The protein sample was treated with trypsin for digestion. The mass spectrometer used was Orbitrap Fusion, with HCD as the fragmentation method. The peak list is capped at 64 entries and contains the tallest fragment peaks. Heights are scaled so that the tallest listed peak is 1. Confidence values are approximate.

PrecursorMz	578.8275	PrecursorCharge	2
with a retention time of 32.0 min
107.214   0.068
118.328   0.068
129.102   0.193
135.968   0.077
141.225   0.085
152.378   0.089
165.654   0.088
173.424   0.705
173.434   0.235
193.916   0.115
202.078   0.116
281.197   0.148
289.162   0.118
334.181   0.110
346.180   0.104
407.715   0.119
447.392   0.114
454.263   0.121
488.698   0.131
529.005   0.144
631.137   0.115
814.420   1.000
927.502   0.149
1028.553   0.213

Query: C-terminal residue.
Arginine, symbol R.

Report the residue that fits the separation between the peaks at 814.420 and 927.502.
A gap of 113.082 fits leucine or isoleucine (L/I), residue mass 113.084.

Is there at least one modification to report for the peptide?
Nope.

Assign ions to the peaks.
289.162 -> y2 +NR, 814.420 -> y6, 407.715 -> y6++, 927.502 -> y7 +I, 1028.553 -> y8 +T

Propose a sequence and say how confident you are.
1. KTIPWLENR - 99%